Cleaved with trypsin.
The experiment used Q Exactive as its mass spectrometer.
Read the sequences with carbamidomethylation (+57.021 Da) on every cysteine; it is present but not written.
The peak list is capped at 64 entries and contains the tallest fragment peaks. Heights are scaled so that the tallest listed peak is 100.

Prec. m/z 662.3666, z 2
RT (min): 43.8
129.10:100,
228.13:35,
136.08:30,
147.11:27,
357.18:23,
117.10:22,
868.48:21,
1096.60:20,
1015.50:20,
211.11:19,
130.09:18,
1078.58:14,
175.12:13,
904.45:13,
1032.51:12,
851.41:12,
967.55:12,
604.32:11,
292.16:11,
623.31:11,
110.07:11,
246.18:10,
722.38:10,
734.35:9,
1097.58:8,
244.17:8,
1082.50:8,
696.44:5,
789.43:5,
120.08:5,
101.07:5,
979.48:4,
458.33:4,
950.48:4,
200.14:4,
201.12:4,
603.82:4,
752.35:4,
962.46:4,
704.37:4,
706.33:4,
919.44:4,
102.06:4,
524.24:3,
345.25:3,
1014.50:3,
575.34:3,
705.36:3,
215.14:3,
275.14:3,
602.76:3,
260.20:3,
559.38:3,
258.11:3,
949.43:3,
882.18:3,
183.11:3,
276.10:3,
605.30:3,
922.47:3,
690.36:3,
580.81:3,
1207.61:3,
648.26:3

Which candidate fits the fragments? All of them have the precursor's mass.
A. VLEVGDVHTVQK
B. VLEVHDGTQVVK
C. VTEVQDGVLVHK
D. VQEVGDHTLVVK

It's D: VQEVGDHTLVVK. Series b and y, matched ions: 2 for A, 5 for B, 2 for C and 12 for D.

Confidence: firm
Peak labels: 101.07 = imm Q; 102.06 = imm E; 110.07 = imm H; 129.10 = y(1)-H2O; 130.09 = y(1)-NH3; 147.11 = y(1); 200.14 = a(2); 211.11 = b(2)-NH3; 215.14 = int(TL); 228.13 = b(2); 246.18 = y(2); 258.11 = int(QE); 345.25 = y(3); 357.18 = b(3); 458.33 = y(4); 559.38 = y(5); 603.82 = y(11)-H2O(2+); 604.32 = y(11)-NH3(2+); 696.44 = y(6); 868.48 = y(8); 962.46 = b(9)-NH3; 967.55 = y(9); 979.48 = b(9); 1078.58 = y(10)-H2O; 1096.60 = y(10)